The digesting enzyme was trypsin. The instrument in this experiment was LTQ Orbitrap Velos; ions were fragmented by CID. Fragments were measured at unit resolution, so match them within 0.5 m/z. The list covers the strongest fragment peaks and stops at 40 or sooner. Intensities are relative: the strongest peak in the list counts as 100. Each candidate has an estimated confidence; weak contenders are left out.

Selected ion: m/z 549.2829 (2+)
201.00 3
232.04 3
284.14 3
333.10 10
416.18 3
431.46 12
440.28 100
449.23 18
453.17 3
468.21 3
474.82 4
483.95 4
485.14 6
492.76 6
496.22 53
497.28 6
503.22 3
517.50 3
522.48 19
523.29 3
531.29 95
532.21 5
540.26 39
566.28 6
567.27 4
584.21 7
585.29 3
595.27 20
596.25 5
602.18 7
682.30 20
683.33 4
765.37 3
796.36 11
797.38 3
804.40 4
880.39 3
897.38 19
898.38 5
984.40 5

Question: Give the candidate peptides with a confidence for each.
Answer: LSTNSVYTGR
Probability: 99%

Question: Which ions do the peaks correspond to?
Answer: [(201.00, "b2"), (232.04, "y2"), (284.14, "b3-H2O"), (333.10, "y3"), (416.18, "b4"), (440.28, "y8-H2O 2+"), (449.23, "y8 2+"), (485.14, "b5-H2O"), (492.76, "y9 2+"), (496.22, "y4"), (497.28, "y4 13C"), (503.22, "b5"), (540.26, "precursor-H2O 2+"), (584.21, "b6-H2O"), (595.27, "y5"), (596.25, "y5 13C"), (602.18, "b6"), (682.30, "y6"), (683.33, "y6 13C"), (765.37, "b7"), (796.36, "y7"), (797.38, "y7 13C"), (880.39, "y8-NH3"), (897.38, "y8"), (898.38, "y8 13C"), (984.40, "y9")]

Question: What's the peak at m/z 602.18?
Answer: m/z 602.18, ion b6, the first 6 residues (LSTNSV), charge 1+.

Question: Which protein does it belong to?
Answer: Amino acid transporter heavy chain SLC3A1 (A0A8D0WG47), residues 619 to 628; the same sequence is also encoded elsewhere (other genes: 12).

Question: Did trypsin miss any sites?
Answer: Missed cleavages: none.